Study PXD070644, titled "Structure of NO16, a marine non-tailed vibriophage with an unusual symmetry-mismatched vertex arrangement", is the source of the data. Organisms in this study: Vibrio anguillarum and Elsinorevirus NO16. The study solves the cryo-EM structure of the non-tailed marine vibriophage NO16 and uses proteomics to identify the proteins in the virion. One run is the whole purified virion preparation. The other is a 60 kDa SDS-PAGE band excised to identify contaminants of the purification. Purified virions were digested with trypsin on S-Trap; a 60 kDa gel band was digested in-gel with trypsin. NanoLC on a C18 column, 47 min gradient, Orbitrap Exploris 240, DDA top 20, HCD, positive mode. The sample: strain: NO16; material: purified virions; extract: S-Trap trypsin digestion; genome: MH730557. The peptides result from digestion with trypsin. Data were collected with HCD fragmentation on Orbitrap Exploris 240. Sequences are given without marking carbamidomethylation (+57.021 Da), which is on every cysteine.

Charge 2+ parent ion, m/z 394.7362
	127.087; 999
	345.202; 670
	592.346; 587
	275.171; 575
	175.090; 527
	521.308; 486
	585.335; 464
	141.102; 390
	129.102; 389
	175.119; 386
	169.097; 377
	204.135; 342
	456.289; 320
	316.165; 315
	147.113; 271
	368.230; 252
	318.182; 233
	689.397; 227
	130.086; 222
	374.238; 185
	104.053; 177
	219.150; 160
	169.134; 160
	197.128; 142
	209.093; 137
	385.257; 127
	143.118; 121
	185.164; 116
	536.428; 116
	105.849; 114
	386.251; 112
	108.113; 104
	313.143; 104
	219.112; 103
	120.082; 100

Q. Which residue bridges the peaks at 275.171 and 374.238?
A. The separation is 99.067, consistent with valine (V) at residue mass 99.068.

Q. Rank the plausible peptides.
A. VPAFVAGK (confidence 0.99)

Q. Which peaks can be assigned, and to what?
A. 120.082 imm(F), 129.102 y1-H2O, 130.086 y1-NH3, 141.102 PA-CO internal, 147.113 y1, 169.097 PA internal, 169.134 a2, 197.128 b2, 204.135 y2, 219.112 AF internal, 275.171 y3, 316.165 PAF internal, 318.182 AFV internal, 345.202 y7++, 374.238 y4, 521.308 y5, 585.335 b6, 592.346 y6, 689.397 y7